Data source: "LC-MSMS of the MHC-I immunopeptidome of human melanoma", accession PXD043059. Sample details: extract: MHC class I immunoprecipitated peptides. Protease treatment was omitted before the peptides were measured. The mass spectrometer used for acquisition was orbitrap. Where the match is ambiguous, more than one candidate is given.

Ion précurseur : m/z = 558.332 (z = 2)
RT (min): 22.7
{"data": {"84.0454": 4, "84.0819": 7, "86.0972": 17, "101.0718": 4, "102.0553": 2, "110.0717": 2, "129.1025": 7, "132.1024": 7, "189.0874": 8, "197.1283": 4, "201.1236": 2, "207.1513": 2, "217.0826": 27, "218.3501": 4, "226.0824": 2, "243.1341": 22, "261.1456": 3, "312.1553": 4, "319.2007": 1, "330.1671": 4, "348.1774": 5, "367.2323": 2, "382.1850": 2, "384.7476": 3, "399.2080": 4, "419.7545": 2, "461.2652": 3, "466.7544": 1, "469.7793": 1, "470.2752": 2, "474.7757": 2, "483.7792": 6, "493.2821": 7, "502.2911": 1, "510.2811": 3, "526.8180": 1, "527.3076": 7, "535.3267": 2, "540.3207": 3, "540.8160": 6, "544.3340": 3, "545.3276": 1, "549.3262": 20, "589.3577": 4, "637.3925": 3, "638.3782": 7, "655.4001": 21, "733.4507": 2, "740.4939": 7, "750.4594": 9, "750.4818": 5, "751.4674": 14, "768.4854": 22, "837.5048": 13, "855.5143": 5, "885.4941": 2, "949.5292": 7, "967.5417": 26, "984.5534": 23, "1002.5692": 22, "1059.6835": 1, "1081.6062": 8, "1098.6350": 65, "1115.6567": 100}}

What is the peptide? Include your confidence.
QNRKKLSEL
Estimated confidence: near certain

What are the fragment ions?
84.05 E-18 immonium, 84.08 K-17 immonium, 86.10 L/I immonium, 101.07 a1, 102.06 E immonium, 132.10 y1, 189.09 int(SE-28), 201.12 int(LS), 217.08 int(SE), 226.08 b2-17, 243.13 y2-18, 261.15 y2, 319.20 b5-18^2, 330.17 y3-18, 348.18 y3, 382.19 b3-17, 384.75 b6^2, 399.21 b3, 419.75 b7-17^2, 461.27 y4, 483.78 b8-18^2, 510.28 b4-17, 527.31 b4, 549.33 prec-18^2, 589.36 y5, 637.39 b5-18, 638.38 b5-17, 655.40 b5, 740.49 a6, 750.48 b6-18, 751.47 b6-17, 768.49 b6, 837.50 b7-18, 855.51 b7, 967.54 b8-17, 984.55 b8, 1115.66 prec

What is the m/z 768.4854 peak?
m/z 768.4854 is assigned as b6, that is, the first 6 residues (QNRKKL), charge 1+.

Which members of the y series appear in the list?
y1, y2, y3, y4 and y5.

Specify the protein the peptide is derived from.
Heat shock protein HSP 90-alpha (HSP90AA1, P07900), residues 454 to 462.

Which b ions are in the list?
b3, b4, b5, b6, b7 and b8.